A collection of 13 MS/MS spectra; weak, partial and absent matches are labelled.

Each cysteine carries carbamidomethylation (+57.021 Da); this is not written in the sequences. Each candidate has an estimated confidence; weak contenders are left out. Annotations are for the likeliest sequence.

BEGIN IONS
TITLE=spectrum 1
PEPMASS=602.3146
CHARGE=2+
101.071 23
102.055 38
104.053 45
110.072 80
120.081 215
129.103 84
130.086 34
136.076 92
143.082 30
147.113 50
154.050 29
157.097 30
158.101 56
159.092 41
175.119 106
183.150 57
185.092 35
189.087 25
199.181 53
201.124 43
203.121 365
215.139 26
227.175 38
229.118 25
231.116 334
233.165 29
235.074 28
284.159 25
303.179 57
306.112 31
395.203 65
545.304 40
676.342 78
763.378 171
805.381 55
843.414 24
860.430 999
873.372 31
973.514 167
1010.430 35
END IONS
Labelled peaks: y1 = 175.119, y2 = 303.179, y4 = 545.304, y5 = 676.342, y6 = 763.378, y7 = 860.430, y8 = 973.514, b2 = 231.116, a2 = 203.121, internal-PS-CO = 157.097, internal-PS = 185.092, immonium Q = 101.071, immonium E = 102.055, immonium M = 104.053
Peptide call: MVLPSMLEQR
Est. probability: 0.99
Mods: none
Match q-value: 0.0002
Source protein: 3-dehydrosphinganine reductase (Tb10.70.3240, Q38BJ6)
Order not fixed by the main ion series: M1-V2, L7-E8

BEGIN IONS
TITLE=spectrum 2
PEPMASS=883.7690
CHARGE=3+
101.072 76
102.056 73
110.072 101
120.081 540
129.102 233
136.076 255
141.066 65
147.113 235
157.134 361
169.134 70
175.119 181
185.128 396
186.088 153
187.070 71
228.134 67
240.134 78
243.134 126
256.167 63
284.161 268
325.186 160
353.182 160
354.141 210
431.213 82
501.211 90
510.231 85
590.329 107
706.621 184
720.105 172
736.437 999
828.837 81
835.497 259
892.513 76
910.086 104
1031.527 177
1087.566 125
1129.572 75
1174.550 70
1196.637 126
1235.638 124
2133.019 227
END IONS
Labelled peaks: y1 = 147.113, y6 = 736.437, y7 = 835.497, y19 = 2133.019, b2 = 185.128, b3 = 256.167, y1-H2O = 129.102, b4-NH3 = 353.182, a2 = 157.134, internal-AN = 186.088, internal-GE = 187.070, internal-QV = 228.134, internal-EL = 243.134, internal-QVP = 325.186, internal-PHELL = 590.329, immonium Q = 101.072, immonium E = 102.056, immonium H = 110.072, immonium F = 120.081
Peptide call: ALANFGEGFMGNFCGLQVPHELLK
Est. probability: 0.90
Mods: only the fixed ones
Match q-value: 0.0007
Source protein: Sarcalumenin (Tb10.61.1710, Q388B5)
Order not fixed by the main ion series: A1-L2, N4-F5, G6-Q17, P19-L23

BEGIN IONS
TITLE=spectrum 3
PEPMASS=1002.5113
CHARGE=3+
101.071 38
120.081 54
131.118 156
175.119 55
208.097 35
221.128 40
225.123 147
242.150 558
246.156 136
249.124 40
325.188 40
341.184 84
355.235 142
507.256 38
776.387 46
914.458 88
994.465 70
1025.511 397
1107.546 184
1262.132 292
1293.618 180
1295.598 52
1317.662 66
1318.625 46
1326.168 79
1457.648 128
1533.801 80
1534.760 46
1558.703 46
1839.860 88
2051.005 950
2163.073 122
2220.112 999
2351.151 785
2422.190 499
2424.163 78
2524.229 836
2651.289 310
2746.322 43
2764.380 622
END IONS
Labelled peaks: y1 = 175.119, y2 = 246.156, y8 = 776.387, y10 = 994.465, y11 = 1107.546, y17 = 1839.860, y19^2 = 1025.511, y20 = 2163.073, y21 = 2220.112, y22 = 2351.151, y23 = 2422.190, y24^2 = 1262.132, y25 = 2651.289, y26 = 2764.380, b2 = 242.150, b3 = 355.235, b2-NH3 = 225.123, immonium Q = 101.071, immonium F = 120.081
Peptide call: LQLQTAMGLPLGFRQEDISMSGASVEAR
Est. probability: 0.99
Mods: none
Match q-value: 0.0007
Source protein: 3-methylcrotonyl-CoA carboxylase, putative (Tb08.10K10.840, Q57YQ4)
Order not fixed by the main ion series: L1-Q2, P10-L11, G12-D17, S19-M20, S21-E26

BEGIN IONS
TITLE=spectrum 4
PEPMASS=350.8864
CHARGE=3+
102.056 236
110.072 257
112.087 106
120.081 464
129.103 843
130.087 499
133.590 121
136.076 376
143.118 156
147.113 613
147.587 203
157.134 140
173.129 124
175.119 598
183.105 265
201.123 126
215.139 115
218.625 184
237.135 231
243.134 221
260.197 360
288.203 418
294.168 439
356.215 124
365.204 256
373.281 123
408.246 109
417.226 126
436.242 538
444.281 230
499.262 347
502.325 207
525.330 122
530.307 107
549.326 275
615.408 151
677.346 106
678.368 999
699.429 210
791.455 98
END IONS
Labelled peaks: y1 = 147.113, y2 = 260.197, y3 = 373.281, y4 = 502.325, y5 = 615.408, b2 = 294.168, b2^2 = 147.587, b3 = 365.204, b3^2 = 183.105, b4 = 436.242, b4^2 = 218.625, b5 = 549.326, b6 = 678.368, b7 = 791.455, y1-H2O = 129.103, y1-NH3 = 130.087, a4 = 408.246, internal-LE-CO = 215.139, internal-LE = 243.134, immonium E = 102.056, immonium H = 110.072, immonium R-NH3 = 112.087
Peptide call: RHAALEILK
Est. probability: 0.99
Mods: none
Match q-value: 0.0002
Source protein: Nucleoside hydrolase, putative (Tb07.26A24.720, Q57X73)
Order not fixed by the main ion series: R1-H2

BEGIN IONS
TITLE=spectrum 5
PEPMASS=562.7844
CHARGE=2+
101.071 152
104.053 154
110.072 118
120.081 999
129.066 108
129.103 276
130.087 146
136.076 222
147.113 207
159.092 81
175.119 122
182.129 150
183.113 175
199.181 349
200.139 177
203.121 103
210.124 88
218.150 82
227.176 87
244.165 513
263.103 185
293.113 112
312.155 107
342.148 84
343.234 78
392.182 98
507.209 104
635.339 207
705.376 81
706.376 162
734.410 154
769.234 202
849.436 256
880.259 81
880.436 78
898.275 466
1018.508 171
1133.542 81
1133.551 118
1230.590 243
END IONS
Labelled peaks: y1 = 147.113, y2 = 244.165, y3 = 343.234, y5 = 635.339, y6 = 734.410, y7 = 849.436, b2 = 129.066, y1-H2O = 129.103, y1-NH3 = 130.087, a2 = 101.071, internal-FD = 263.103, internal-YE = 293.113, internal-VYE = 392.182, internal-DVYE = 507.209, immonium F = 120.081, immonium Y = 136.076
Peptide call: GAFDVYEVPK
Est. probability: 0.99
Mods: none
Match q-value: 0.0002
Source protein: Ethanolamine-phosphate cytidylyltransferase (Tb11.01.5730, Q382C3)
Order not fixed by the main ion series: G1-A2, Y6-E7

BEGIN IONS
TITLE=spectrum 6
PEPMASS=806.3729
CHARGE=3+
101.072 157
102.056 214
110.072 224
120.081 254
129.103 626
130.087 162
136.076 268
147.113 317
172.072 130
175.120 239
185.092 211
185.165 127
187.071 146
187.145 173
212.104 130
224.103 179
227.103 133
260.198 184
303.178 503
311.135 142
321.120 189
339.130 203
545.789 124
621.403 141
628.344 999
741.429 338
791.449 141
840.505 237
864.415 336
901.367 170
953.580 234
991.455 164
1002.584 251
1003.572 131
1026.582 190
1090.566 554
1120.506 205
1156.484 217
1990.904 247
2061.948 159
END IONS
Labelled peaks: y1 = 147.113, y2 = 260.198, y9 = 1090.566, y9^2 = 545.789, y17 = 2061.948, b2 = 172.072, y1-H2O = 129.103, y1-NH3 = 130.087, b4-NH3 = 339.130, immonium Q = 101.072, immonium E = 102.056, immonium H = 110.072, immonium F = 120.081
Peptide call: NGPSAFQQHMNDPEVM(ox)NLMLK
Est. probability: 0.80
Could also be: NGPSAFQQHMNDPEVMNLM(ox)LK - 0.10
Positional isomers that this scan does not fully resolve.
Source protein: STI1 domain-containing protein (Tb06.4F7.320, Q585Z8)

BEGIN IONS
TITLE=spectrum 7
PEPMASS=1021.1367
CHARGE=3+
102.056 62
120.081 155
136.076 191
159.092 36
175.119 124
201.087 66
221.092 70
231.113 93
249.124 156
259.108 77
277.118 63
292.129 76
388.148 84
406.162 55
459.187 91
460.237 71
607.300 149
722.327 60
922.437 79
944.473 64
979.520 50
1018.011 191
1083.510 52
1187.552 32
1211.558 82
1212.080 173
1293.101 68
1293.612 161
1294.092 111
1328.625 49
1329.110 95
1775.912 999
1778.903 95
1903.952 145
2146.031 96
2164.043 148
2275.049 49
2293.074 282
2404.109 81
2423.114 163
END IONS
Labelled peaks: y1 = 175.119, y14 = 1775.912, y15 = 1903.952, y16^2 = 1018.011, y17 = 2164.043, y18 = 2293.074, y20^2 = 1293.101, y21^2 = 1328.625, b2 = 277.118, b3 = 406.162, y17-H2O = 2146.031, y19-H2O = 2404.109, b2-H2O = 259.108, b3-H2O = 388.148, b4-H2O = 459.187, a1 = 102.056, a2 = 249.124, internal-EA = 201.087, immonium F = 120.081, immonium Y = 136.076, y20^2 isotope = 1293.612
Peptide call: EFEAYEEEMQPNLNMYEEVIELRR
Est. probability: 0.90
Mods: none
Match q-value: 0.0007
Source protein: Uncharacterized protein (Tb07.22O10.860, Q57XK9)
Order not fixed by the main ion series: E1-F2, Y5-E6, P11-R23

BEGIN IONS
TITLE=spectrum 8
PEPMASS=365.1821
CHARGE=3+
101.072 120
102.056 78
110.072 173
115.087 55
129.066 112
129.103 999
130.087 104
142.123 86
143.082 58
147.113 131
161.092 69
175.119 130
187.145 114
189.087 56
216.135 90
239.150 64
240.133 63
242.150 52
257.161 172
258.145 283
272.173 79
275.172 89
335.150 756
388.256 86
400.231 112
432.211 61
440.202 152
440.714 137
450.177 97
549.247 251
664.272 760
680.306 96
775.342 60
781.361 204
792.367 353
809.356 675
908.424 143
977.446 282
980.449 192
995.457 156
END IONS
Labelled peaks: y1 = 175.119, y2 = 335.150, y3 = 450.177, y4 = 549.247, y5 = 664.272, y6 = 792.367, y7^2 = 440.202, y8 = 980.449, y6-NH3 = 775.342, a2 = 187.145, internal-TSKD = 432.211
Peptide call: LTSKDVDCR
Est. probability: 0.99
Mods: only the fixed ones
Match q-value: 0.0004
Source protein: Uncharacterized protein (Tb11.01.8770, Q380Y7)
Order not fixed by the main ion series: none

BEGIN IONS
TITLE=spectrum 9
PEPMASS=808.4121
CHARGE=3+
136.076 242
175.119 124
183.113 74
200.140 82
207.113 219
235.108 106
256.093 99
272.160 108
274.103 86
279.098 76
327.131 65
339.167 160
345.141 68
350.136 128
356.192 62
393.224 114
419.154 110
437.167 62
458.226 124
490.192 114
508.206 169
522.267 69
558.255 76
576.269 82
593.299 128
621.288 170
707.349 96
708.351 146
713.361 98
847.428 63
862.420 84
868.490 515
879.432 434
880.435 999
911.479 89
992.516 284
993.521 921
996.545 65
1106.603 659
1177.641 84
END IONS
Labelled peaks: y8 = 868.490, y10 = 996.545, y16^2 = 847.428, b3 = 356.192, b3-NH3 = 339.167, b6-NH3 = 713.361, a2 = 200.140
Peptide call: QVQLNFPLEDENGAPTTTAHLK
Est. probability: 0.60

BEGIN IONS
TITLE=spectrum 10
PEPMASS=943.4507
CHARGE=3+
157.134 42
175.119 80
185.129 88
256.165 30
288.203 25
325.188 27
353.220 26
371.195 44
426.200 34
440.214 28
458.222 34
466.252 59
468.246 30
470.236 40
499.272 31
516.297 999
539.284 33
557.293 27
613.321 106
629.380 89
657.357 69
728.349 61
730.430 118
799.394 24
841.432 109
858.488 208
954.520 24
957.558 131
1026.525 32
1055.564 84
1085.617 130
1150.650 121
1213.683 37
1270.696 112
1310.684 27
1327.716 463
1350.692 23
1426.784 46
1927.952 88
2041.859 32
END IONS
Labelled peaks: y1 = 175.119, y4 = 466.252, y5 = 613.321, y6 = 728.349, y7 = 841.432, y8 = 954.520, y9 = 1055.564, y19 = 1927.952, b2 = 185.129, b4-H2O = 325.188, a2 = 157.134
Peptide call: LASAAENEDPTAGSESSGVTIIDFPGHR
Est. probability: 0.90
Mods: none
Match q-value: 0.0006
Source protein: Signal recognition particle receptor subunit beta (28H13.395, Q586V9)
Order not fixed by the main ion series: L1-A2, S3-D9, P10-V19, P25-H27

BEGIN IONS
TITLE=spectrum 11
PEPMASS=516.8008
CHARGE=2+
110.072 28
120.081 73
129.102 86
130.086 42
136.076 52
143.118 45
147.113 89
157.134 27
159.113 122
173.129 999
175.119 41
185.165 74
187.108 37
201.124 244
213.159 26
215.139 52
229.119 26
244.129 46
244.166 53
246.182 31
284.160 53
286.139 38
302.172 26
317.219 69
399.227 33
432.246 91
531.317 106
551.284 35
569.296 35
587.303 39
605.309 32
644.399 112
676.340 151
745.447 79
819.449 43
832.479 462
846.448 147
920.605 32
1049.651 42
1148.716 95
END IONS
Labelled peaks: y1 = 147.113, y2 = 246.182, y3 = 317.219, y4 = 432.246, y5 = 531.317, y6 = 644.399, y7 = 745.447, y8 = 832.479, b2 = 201.124, y1-H2O = 129.102, y1-NH3 = 130.086, a2 = 173.129, internal-LV-CO = 185.165, internal-LV = 213.159, internal-TL = 215.139, internal-LST-H2O = 284.160, internal-VDA = 286.139, internal-LST = 302.172, internal-LVDA = 399.227
Peptide call: SLSTLVDAVK
Est. probability: 0.99
Mods: none
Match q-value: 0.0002
Source protein: Malic enzyme (Tb11.02.3130, Q385M3)
Order not fixed by the main ion series: S1-L2

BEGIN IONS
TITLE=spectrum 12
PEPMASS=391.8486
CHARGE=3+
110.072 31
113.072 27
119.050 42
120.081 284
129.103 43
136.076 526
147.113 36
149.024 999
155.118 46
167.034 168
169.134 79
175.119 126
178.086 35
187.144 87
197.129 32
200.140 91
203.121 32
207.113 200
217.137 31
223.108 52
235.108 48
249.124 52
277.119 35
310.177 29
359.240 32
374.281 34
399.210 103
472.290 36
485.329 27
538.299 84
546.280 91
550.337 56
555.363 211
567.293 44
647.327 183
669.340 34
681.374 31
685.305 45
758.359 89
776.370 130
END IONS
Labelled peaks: y1 = 175.119, y3 = 399.210, y4 = 546.280, y5 = 647.327, y6 = 776.370, y6-H2O = 758.359, a2 = 223.108, immonium H = 110.072, immonium F = 120.081, immonium Y = 136.076
Peptide call: YSFETFSHR
Est. probability: 0.99
Mods: none
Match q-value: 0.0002
Source protein: Aldehyde dehydrogenase (Tb06.5F5.780, Q583M9)
Order not fixed by the main ion series: Y1-F3, S7-H8

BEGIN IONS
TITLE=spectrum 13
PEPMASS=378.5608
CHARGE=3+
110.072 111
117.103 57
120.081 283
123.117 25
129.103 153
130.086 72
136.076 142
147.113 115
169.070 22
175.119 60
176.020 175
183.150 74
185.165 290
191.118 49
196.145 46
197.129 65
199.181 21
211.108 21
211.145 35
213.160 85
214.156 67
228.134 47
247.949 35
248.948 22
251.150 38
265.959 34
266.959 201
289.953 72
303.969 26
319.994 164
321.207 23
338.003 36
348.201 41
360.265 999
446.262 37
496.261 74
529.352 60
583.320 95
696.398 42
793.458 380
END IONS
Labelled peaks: y1 = 147.113, y4 = 446.262, y5 = 583.320, y6 = 696.398, y7 = 793.458, b2 = 228.134, y1-H2O = 129.103, y1-NH3 = 130.086, b2-NH3 = 211.108, internal-PLH = 348.201, immonium H = 110.072
Peptide call: VQLPLHLGEK
Est. probability: 0.99
Mods: none
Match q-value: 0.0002
Source protein: Tb-292 membrane associated protein (Tb03.5L5.760, Q580S2)
Order not fixed by the main ion series: V1-Q2, L7-E9

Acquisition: The sample was obtained from Trypanosoma brucei. The digestion used trypsin. The data come from Q Exactive. Note that fragments of known charge are reported as if singly charged.